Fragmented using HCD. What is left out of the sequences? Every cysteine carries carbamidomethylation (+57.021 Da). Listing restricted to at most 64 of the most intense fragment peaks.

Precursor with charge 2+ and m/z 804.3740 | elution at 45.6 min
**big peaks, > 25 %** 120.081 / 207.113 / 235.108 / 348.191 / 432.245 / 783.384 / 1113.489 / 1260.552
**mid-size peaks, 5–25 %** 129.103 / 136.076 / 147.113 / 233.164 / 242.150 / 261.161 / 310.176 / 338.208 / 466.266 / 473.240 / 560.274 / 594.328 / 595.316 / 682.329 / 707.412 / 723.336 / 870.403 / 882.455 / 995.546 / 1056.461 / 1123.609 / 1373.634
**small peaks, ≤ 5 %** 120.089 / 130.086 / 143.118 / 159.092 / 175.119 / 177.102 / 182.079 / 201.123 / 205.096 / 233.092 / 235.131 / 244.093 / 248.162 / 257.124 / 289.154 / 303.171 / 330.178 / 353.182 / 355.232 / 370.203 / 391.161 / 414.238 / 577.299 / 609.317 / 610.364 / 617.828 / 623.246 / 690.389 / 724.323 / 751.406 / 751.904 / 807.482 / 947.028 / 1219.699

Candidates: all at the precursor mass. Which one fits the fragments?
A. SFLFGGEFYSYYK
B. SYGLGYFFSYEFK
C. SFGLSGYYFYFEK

SFLFGGEFYSYYK, labeled A. Totals of matched b and y ions: 12 for A, 1 for B and 3 for C.

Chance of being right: 0.99
Assigned peaks: 120.081 [imm. F], 129.103 [y1-H2O], 130.086 [y1-NH3], 136.076 [imm. Y], 147.113 [y1], 177.102 [int FG-CO], 205.096 [int FG], 207.113 [a2], 233.164 [int FL-CO], 235.108 [b2], 244.093 [int GGE], 261.161 [int FL], 310.176 [y2], 330.178 [b3-H2O], 348.191 [b3], 391.161 [int FGGE], 473.240 [y3], 560.274 [y4], 723.336 [y5], 870.403 [y6], 1056.461 [y8], 1113.489 [y9], 1260.552 [y10], 1373.634 [y11]
Probably co-isolated: QLLQQLVTSYPSTK (2+), giving 242.150 [b2], 248.162 [y2], 355.232 [b3], 432.245 [y4], 783.384 [y7], 882.455 [y8], 995.546 [y9]